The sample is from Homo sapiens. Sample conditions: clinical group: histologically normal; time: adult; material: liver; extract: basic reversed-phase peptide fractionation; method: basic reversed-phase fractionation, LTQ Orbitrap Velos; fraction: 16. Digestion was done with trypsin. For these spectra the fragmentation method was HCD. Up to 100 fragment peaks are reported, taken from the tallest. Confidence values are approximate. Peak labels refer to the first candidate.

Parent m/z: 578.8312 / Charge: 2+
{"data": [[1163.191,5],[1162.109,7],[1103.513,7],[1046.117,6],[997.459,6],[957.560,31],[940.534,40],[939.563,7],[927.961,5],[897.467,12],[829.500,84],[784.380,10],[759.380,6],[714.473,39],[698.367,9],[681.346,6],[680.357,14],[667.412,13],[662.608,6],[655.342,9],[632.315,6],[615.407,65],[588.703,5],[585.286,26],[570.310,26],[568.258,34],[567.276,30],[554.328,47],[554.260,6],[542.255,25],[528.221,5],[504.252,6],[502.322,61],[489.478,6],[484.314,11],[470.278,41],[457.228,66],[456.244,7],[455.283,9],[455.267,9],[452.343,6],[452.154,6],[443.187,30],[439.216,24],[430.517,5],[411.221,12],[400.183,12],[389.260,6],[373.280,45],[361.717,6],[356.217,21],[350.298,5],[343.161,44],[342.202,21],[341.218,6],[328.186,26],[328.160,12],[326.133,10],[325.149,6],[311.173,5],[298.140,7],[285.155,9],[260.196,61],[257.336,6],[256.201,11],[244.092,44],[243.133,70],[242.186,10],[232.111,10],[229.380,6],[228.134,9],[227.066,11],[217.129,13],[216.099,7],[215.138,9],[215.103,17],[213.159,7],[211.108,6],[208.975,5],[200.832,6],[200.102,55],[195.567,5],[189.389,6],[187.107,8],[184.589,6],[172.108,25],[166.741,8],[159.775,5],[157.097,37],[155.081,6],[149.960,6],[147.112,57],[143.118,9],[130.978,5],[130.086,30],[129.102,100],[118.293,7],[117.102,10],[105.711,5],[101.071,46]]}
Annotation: 129.102 -> y1-H2O+, 829.500 -> y7+, 243.133 -> internal LE, 457.228 -> internal DVLE, 615.407 -> y5+, 260.196 -> y2+, 502.322 -> y4+, 147.112 -> y1+, 200.102 -> b2+, 101.071 -> imm(Q), 373.280 -> y3+, 343.161 -> internal VQD, 244.092 -> internal QD, 470.278 -> y8-H2O++, 940.534 -> y8-NH3+, 714.473 -> y6+, 957.560 -> y8+, 130.086 -> y1-NH3+, 443.187 -> b4+, 328.186 -> internal DVL, 172.108 -> a2+, 542.255 -> b5+, 342.202 -> internal VLE, 356.217 -> internal LEI, 215.103 -> internal DV, 328.160 -> b3+, 897.467 -> b8+, 484.314 -> y4-H2O+, 242.186 -> y2-H2O+, 784.380 -> b7+, 455.283 -> internal VLEI, 215.138 -> internal LE-CO, 655.342 -> b6+, 228.134 -> internal VQ, 187.107 -> internal DV-CO, 213.159 -> internal VL, 456.244 -> internal QDVL, 216.099 -> internal QD-CO
Best candidate: [Carbamyl]-GVQDVLEILK
Conf.: very strong
Elemental formula: C51H89N13O17
Source protein: 2-Hydroxyacid oxidase 1 (HAO1, Q9UJM8)
Precursor neutral mass: 1155.648 Da
Order not fixed by the main ion series: G1-V2